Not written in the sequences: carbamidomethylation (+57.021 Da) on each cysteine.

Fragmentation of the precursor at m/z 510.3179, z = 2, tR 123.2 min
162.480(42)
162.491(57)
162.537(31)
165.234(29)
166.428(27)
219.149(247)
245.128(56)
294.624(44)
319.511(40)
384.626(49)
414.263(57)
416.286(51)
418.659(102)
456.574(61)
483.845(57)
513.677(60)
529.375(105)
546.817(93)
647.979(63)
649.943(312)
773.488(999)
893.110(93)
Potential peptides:
1. FVPFIGLVK (confidence 90%)
PTMs: none
Chemical formula: C53H82N10O10
Calculated monoisotopic mass: 1018.6215 Da
Error: -0.3 ppm
Observed mass: 1018.621 Da
Order taken from the database: F1-V2, P3-F4, G6-K9
Fragment matches: 416.29 y4+; 529.38 y5+; 773.49 y7+; 219.15 a2+; 245.13 int PF

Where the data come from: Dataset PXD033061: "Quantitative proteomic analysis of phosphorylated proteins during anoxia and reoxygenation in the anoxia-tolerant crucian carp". This one is from Carassius carassius. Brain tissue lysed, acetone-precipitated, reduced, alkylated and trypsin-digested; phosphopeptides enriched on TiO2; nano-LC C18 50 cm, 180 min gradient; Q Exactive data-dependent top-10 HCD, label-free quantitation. Experimental condition: material: brain; extract: phosphopeptides (TiO2 enrichment). The proteins underwent trypsin digestion. Acquisition was done on Q Exactive.